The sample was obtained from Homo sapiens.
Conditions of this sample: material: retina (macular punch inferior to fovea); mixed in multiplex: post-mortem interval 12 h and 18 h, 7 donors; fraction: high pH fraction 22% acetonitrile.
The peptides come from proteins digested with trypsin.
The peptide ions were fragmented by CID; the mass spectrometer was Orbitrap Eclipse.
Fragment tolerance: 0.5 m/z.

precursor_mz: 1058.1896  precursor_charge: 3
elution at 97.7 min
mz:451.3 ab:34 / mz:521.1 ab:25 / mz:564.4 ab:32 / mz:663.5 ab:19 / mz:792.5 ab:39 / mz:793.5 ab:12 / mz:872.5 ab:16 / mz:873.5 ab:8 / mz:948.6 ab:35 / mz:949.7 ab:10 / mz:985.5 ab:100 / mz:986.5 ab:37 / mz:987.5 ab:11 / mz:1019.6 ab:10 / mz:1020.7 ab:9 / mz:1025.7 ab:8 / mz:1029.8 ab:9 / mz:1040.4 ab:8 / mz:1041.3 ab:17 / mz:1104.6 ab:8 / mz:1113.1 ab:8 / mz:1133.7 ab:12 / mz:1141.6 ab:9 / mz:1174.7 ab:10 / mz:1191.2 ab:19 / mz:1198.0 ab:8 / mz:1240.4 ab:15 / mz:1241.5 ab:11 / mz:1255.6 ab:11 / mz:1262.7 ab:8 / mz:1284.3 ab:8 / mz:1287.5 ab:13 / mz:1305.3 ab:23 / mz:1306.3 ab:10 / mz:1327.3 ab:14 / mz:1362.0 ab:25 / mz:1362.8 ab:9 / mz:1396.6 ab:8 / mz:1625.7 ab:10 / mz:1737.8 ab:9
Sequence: (+304.21)-SFDSMISTNC(+47.98)TEELENAGVEVLK(+304.21)
Confidence: 0.80
Neutral mass: 3171.547 Da
Explained peaks:
mz:451.3 ab:34 = y(1) / mz:521.1 ab:25 = ? / mz:564.4 ab:32 = y(2) / mz:663.5 ab:19 = y(3) / mz:792.5 ab:39 = y(4) / mz:793.5 ab:12 = y(4) iso1 / mz:872.5 ab:16 = b(5) / mz:873.5 ab:8 = b(5) iso1 / mz:948.6 ab:35 = y(6) / mz:949.7 ab:10 = y(6) iso1 / mz:985.5 ab:100 = b(6) / mz:986.5 ab:37 = b(6) iso1 / mz:987.5 ab:11 = ? / mz:1019.6 ab:10 = y(7) / mz:1020.7 ab:9 = ? / mz:1025.7 ab:8 = ? / mz:1029.8 ab:9 = ? / mz:1040.4 ab:8 = ? / mz:1041.3 ab:17 = ? / mz:1104.6 ab:8 = ? / mz:1113.1 ab:8 = b(17)²⁺ / mz:1133.7 ab:12 = y(8) / mz:1141.6 ab:9 = b(18)²⁺ / mz:1174.7 ab:10 = ? / mz:1191.2 ab:19 = b(19)²⁺ / mz:1198.0 ab:8 = ? / mz:1240.4 ab:15 = ? / mz:1241.5 ab:11 = ? / mz:1255.6 ab:11 = b(20)²⁺ / mz:1262.7 ab:8 = y(9) / mz:1284.3 ab:8 = ? / mz:1287.5 ab:13 = b(9) / mz:1305.3 ab:23 = b(21)²⁺ / mz:1306.3 ab:10 = ? / mz:1327.3 ab:14 = ? / mz:1362.0 ab:25 = b(22)²⁺ / mz:1362.8 ab:9 = ? / mz:1396.6 ab:8 = ? / mz:1625.7 ab:10 = ? / mz:1737.8 ab:9 = ?